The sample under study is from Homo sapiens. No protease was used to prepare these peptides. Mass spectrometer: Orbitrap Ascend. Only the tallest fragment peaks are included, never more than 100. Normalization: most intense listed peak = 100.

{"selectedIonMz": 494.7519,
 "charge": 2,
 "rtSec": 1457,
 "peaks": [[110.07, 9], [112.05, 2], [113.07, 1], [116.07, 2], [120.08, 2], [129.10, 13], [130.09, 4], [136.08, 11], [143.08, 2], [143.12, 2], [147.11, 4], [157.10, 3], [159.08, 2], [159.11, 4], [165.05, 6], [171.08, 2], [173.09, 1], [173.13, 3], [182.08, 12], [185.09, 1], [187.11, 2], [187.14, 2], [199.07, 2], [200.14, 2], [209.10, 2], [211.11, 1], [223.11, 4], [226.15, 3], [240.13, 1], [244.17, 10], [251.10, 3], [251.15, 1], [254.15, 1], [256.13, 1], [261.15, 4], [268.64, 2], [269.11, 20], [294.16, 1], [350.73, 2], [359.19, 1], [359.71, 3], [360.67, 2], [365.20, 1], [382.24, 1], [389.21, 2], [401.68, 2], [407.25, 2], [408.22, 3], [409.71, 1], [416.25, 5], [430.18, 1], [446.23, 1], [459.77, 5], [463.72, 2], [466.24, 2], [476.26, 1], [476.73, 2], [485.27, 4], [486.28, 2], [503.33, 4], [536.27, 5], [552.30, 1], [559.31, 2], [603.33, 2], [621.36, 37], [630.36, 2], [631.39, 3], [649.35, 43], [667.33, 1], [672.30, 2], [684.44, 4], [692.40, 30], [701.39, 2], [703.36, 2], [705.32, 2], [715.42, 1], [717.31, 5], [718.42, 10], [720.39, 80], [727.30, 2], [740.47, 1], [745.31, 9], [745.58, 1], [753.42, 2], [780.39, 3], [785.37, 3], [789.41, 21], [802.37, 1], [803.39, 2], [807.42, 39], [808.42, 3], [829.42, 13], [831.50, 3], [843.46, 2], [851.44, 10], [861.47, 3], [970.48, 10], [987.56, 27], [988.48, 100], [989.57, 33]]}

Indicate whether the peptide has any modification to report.
No, there is none to report.

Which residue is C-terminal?
Y (tyrosine).

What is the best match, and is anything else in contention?
HARGNLASY
Assignment confidence: 99%

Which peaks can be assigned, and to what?
720.39 [b7] | 649.35 [b6] | 807.42 [b8] | 621.36 [a6] | 692.40 [a7] | 789.41 [b8-H2O] | 269.11 [y2] | 182.08 [y1] | 136.08 [imm(Y)] | 851.44 [y8] | 110.07 [imm(H)] | 536.27 [b5] | 251.10 [y2-H2O] | 780.39 [y7] | 268.64 [b5²⁺] | 209.10 [b2] | 703.36 [b7-NH3] | 365.20 [b3]